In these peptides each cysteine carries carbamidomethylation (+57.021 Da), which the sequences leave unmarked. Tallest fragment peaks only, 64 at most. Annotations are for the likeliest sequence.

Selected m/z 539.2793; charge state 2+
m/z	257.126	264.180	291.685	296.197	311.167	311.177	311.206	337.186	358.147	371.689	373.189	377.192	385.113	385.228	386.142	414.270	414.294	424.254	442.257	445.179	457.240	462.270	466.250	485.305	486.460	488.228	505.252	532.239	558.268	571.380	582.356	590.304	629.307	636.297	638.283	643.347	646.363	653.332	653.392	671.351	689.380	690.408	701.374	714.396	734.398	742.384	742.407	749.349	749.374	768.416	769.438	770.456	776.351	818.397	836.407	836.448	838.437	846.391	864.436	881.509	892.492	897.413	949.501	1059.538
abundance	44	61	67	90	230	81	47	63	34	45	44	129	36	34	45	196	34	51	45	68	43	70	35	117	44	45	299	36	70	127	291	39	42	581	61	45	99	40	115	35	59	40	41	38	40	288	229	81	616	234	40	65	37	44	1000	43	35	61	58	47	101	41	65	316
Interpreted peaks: 377.192 (y3) | 505.252 (y4) | 636.297 (y5) | 749.374 (y6) | 836.407 (y7) | 949.501 (y8) | 442.257 (b5) | 701.374 (b7) | 488.228 (y4-17) | 818.397 (y7-18) | 466.250 (y8-18^2) | 311.167 (b4-18) | 424.254 (b5-18) | 414.270 (a5) | 373.189 (int(LMQ))
Call: GALSLMQMAR
Posterior probability: 0.99
Elemental formula: C44H80N14O13S2; Monoisotopic mass: 1076.5471 Da; Bond coverage: 6 of 9; Source protein: Acetyl-coenzyme A carboxylase carboxyl transferase subunit beta (accD, B8H660); Location: 191-200; Taxon: Caulobacter vibrioides; Precursor neutral mass: 1076.544 Da; Peptide ends: one end was not made by the enzyme; Stretches of unproven order: G1-A2, M8-R10

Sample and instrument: Sample source (organism): Caulobacter vibrioides NA1000. The sample: strain: NA1000; medium: PYE. Digestion enzyme: trypsin. The mass spectrometer was timsTOF Pro.